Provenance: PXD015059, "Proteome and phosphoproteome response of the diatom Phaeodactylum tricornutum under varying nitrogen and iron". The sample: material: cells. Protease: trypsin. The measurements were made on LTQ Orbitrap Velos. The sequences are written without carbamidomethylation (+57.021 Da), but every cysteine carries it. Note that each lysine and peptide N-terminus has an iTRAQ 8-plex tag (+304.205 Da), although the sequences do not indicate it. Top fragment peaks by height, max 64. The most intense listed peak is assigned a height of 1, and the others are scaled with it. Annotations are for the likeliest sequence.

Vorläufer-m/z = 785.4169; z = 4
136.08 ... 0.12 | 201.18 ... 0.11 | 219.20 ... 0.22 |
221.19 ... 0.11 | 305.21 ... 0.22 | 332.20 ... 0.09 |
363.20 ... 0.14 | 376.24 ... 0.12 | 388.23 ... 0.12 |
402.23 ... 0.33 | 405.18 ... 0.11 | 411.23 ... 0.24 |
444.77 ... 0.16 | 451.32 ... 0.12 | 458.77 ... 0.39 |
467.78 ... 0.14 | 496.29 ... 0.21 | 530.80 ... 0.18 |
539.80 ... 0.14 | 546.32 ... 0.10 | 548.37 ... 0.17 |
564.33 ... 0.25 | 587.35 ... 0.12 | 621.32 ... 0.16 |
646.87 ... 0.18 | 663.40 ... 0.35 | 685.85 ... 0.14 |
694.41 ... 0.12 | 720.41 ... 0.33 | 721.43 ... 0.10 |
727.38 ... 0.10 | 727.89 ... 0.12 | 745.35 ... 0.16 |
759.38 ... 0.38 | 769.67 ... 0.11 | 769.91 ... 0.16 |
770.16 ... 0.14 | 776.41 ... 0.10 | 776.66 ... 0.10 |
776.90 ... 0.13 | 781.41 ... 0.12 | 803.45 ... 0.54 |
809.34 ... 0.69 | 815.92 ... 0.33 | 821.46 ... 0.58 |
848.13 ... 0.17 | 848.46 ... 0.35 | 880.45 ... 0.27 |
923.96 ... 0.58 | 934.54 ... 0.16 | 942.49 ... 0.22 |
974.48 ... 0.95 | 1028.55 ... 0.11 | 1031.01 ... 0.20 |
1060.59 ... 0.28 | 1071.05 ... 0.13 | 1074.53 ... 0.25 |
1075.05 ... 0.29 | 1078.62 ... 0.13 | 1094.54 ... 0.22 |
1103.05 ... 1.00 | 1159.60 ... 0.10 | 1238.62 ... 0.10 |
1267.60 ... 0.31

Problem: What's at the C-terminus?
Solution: Arginine, i.e. R.

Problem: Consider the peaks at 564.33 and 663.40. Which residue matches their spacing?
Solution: Subtraction gives 99.07, which matches the residue mass of valine (V) (99.07).

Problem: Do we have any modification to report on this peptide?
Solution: Yes. On the peptide: oxidation on M20.

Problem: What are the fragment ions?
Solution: 363.20 [y3] | 809.34 [y7] | 405.18 [y7++] | 621.32 [y8++] | 685.85 [y9++] | 759.38 [y10++] | 815.92 [y11++] | 880.45 [y12++] | 923.96 [y13++] | 974.48 [y14++] | 1031.01 [y15++] | 1074.53 [y16++] | 1103.05 [y17++] | 1159.60 [y18++] | 1238.62 [y20++] | 376.24 [b1] | 564.33 [b3] | 663.40 [b4] | 720.41 [b5] | 821.46 [b6] | 934.54 [b7] | 727.38 [y10-CH4SO++] | 942.49 [y14-CH4SO++] | 1071.05 [y17-CH4SO++] | 1094.54 [y17-NH3++] | 546.32 [b3-H2O] | 803.45 [b6-H2O] | 1060.59 [b9-H2O] | 305.21 [whole tag] | 727.89 [y10-CH4SO++ isotope]

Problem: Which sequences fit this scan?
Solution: ASTVGTIGSLTSELFEKPSM[+15.9949]DSTR (prob. 0.99)

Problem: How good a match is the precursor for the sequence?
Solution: The deviation from the calculated m/z of 785.4167 is +0.3 ppm.

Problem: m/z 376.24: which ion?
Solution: m/z 376.24 = b1; the first residue (A), charge 1+.